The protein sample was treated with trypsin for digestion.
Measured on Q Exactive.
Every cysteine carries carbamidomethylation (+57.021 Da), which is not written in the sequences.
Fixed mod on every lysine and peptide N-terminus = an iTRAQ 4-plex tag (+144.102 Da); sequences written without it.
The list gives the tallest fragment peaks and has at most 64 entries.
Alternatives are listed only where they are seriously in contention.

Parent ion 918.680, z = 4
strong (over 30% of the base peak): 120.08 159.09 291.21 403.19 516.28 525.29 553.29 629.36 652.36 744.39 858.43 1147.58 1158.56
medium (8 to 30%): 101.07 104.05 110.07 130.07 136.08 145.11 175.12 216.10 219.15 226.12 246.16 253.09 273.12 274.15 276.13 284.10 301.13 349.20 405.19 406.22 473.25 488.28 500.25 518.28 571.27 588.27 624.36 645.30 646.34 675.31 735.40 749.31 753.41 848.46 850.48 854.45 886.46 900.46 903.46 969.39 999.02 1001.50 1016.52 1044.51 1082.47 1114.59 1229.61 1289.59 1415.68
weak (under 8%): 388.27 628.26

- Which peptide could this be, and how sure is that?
    EEILDNWNMFVGSQATNYGEDLTKN(+0.98)HDEL 85%

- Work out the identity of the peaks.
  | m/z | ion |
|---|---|
| 101.07 | Q immonium |
| 104.05 | M immonium |
| 110.07 | H immonium |
| 120.08 | F immonium |
| 136.08 | Y immonium |
| 145.11 | intact tag |
| 159.09 | W immonium |
| 216.10 | int(SQ) |
| 246.16 | a1 |
| 253.09 | int(N(+0.98)H) |
| 273.12 | int(GSQ) |
| 274.15 | b1 |
| 301.13 | int(NW) |
| 403.19 | b2 |
| 488.28 | a3 |
| 516.28 | b3 |
| 628.26 | y5 |
| 629.36 | b4 |
| 744.39 | b5 |
| 858.43 | b6 |
| 900.46 | y6 |
| 1001.50 | y7 |
| 1016.52 | a7 |
| 1044.51 | b7 |
| 1114.59 | y8 |
| 1158.56 | b8 |
| 1229.61 | y9 |
| 1289.59 | b9 |
| 1415.68 | y11 |